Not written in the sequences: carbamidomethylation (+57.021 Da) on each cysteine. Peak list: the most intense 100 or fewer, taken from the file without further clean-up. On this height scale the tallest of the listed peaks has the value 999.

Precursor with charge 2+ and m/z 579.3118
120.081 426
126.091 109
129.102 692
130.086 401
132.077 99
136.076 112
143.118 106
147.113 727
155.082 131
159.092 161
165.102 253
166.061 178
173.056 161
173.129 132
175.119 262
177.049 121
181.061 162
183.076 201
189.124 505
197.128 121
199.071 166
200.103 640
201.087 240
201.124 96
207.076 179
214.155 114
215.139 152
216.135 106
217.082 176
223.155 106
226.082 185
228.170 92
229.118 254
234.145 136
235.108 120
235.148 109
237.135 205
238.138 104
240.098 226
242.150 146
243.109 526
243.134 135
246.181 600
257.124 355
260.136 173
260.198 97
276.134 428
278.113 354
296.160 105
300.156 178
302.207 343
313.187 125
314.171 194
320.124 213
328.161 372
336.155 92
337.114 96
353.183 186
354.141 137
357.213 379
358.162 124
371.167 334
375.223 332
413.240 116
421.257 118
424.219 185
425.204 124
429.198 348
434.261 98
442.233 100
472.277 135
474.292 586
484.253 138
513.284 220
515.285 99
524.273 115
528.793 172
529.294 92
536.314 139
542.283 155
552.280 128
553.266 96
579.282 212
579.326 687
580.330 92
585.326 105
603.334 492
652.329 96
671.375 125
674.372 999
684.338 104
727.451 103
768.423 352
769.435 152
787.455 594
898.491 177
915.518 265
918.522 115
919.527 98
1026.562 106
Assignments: 129.102 y(1)-H2O | 130.086 y(1)-NH3 | 147.113 y(1) | 226.082 b(2)-NH3 | 228.170 y(2)-H2O | 243.109 b(2) | 246.181 y(2) | 296.160 int. LAE-H2O | 300.156 int. AEV | 313.187 int. QLA | 314.171 int. LAE | 354.141 b(3)-NH3 | 357.213 y(3)-H2O | 358.162 int. EVE | 371.167 b(3) | 375.223 y(3) | 413.240 int. LAEV | 429.198 int. AEVE | 442.233 int. QLAE | 474.292 y(4) | 484.253 b(4) | 513.284 y(9)-H2O++ | 585.326 y(5)-H2O | 603.334 y(5) | 674.372 y(6) | 684.338 b(6) | 787.455 y(7) | 898.491 y(8)-NH3 | 915.518 y(8)
Proposed peptides: {"[+43.0058]-AQQLAEVEVK": "99%"}
Mods: carbamylation on the N-terminus
Theoretical neutral mass: 1156.6088 Da
Matched intensity: 42%
Protein match: Major vault protein (MVP, Q14764)
Residues: 784-793
Taxon: Homo sapiens

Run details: Sample source (organism): Homo sapiens. Sample details: clinical group: histologically normal; time: adult; material: monocytes; extract: basic reversed-phase peptide fractionation; method: basic reversed-phase fractionation, LTQ Orbitrap Elite; fraction: 27. Proteolysis was carried out with trypsin. MS/MS fragmentation: HCD.